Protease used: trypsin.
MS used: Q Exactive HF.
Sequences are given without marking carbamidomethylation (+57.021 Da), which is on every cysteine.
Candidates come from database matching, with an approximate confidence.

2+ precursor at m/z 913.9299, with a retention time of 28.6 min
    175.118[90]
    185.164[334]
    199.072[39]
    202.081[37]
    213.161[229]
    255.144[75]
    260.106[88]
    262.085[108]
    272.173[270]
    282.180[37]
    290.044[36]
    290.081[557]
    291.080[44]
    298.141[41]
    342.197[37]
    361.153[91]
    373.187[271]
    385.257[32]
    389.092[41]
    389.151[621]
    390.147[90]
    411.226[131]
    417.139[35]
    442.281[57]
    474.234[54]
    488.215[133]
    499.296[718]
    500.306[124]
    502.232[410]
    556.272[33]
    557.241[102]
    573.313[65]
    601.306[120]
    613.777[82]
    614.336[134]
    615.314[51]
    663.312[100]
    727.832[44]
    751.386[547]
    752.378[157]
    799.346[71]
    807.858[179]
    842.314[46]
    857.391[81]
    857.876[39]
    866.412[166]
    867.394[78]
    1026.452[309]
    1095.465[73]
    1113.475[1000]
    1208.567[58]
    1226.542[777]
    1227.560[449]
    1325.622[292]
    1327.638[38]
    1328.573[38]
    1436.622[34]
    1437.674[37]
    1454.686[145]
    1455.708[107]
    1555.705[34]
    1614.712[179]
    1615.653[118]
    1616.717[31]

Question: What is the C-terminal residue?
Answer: R, that is, arginine.

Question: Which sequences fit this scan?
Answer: IVCEVLSCDHN[Deamidated]GGLPR (confidence 99%)

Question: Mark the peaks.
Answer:
m/z 175.118: y1
m/z 185.164: a2
m/z 213.161: b2
m/z 255.144: y2-NH3
m/z 260.106: int VC
m/z 262.085: int CE-CO
m/z 272.173: y2
m/z 290.081: int CE
m/z 361.153: int LSC
m/z 373.187: b3
m/z 385.257: y3
m/z 389.151: int VCE
m/z 442.281: y4
m/z 488.215: int VCEV
m/z 499.296: y5
m/z 502.232: b4
m/z 557.241: y10++
m/z 601.306: b5
m/z 613.777: y11++
m/z 614.336: y6
m/z 663.312: y12++
m/z 727.832: y13++
m/z 751.386: y7
m/z 799.346: y14-NH3++
m/z 807.858: y14++
m/z 857.391: y15++
m/z 866.412: y8
m/z 1026.452: y9
m/z 1095.465: y10-H2O
m/z 1113.475: y10
m/z 1208.567: y11-H2O
m/z 1226.542: y11
m/z 1325.622: y12
m/z 1328.573: b11
m/z 1454.686: y13
m/z 1555.705: b14
m/z 1614.712: y14

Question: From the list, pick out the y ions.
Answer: y1, y2, y3, y4, y5, y6, y7, y8, y9, y10, y11, y12, y13, y14 and y15.

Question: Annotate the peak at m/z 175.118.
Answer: The peak at m/z 175.118 is y1: the last residue (R), charge 1+.

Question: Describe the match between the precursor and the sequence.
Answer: Theoretical m/z = 913.9298, thus error = +0.1 ppm.

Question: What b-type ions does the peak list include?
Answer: b2, b3, b4, b5, b11 and b14.